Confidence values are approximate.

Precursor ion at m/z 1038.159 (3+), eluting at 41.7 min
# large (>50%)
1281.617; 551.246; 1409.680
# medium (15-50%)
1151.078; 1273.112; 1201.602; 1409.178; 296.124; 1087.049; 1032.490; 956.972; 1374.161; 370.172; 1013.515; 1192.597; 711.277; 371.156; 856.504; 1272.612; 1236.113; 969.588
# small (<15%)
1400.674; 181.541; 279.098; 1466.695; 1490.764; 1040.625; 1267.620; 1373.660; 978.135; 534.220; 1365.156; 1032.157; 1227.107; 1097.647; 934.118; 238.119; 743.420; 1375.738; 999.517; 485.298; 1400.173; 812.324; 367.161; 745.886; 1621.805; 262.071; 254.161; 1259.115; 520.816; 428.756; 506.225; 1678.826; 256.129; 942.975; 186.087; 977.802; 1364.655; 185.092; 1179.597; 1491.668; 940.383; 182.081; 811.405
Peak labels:
m/z 182.081: y1 +Y
m/z 296.124: y2 +N
m/z 367.161: y3 +A
m/z 551.246: y5 +PS
m/z 711.277: y6 +C(cam)
m/z 812.324: y7 +T
m/z 940.383: y8 +Q
m/z 1491.668: y13
m/z 254.161: b2 +RP
m/z 743.420: b7
m/z 856.504: b8 +L
m/z 428.756: b8^2
m/z 969.588: b9 +I
m/z 485.298: b9^2
m/z 1040.625: b10 +A
m/z 520.816: b10^2
m/z 1097.647: b11 +G
m/z 1375.738: b13 +YD
m/z 1490.764: b14 +D
m/z 745.886: b14^2
m/z 1621.805: b15 +M
m/z 811.405: b15^2
m/z 1678.826: b16 +G
m/z 956.972: b18^2 +PH
m/z 1013.515: b19^2 +I
m/z 1087.049: b20^2 +F
m/z 1151.078: b21^2 +Q
m/z 1201.602: b22^2 +T
m/z 1281.617: b23^2 +C(cam)
m/z 1373.660: b25^2 +PS
m/z 1409.178: b26^2 +A
m/z 279.098: y2-NH3
m/z 534.220: y5-NH3
m/z 1192.597: b22-H2O^2
m/z 1272.612: b23-H2O^2
m/z 1273.112: b23-NH3^2
m/z 1364.655: b25-H2O^2
m/z 1365.156: b25-NH3^2
m/z 1400.173: b26-H2O^2
m/z 1400.674: b26-NH3^2
m/z 1032.157: parent-H2O^3
m/z 1032.490: parent-NH3^3
m/z 185.092: PS internal
m/z 186.087: AN internal
m/z 238.119: PSA-H2O internal
m/z 256.129: PSA internal
m/z 370.172: PSAN internal
m/z 1374.161: b25^2 M+1
m/z 1409.680: b26^2 M+1
Rank 1: RPYGVGLLIAGYDDMGPHIFQTC(cam)PSANY
Estimated confidence: very high, 99%
Modified residues: carbamidomethylation on C23
Elemental formula: C140H206N36O41S2
Theoretical neutral mass: 3111.4583 Da
Share of listed intensity explained: 86%
Cleavages seen: 19 of 27
Protein match: Proteasome subunit alpha type-1 (PSMA1, P25786)
Protein's organism: Homo sapiens
Stretches of unproven order: R1-P2, Y3-L7, Y12-D13, P17-H18, P24-S25

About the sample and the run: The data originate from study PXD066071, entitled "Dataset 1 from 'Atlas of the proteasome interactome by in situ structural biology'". Sampled organism(s): Homo sapiens. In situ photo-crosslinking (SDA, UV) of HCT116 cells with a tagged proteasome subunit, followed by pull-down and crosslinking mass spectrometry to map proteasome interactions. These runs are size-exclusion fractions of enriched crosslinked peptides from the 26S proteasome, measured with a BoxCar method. Sample details: treatment: in situ SDA crosslinking with UV; fraction: SEC fraction 5. Cleaved with trypsin. The mass spectrometer used for acquisition was Orbitrap Eclipse.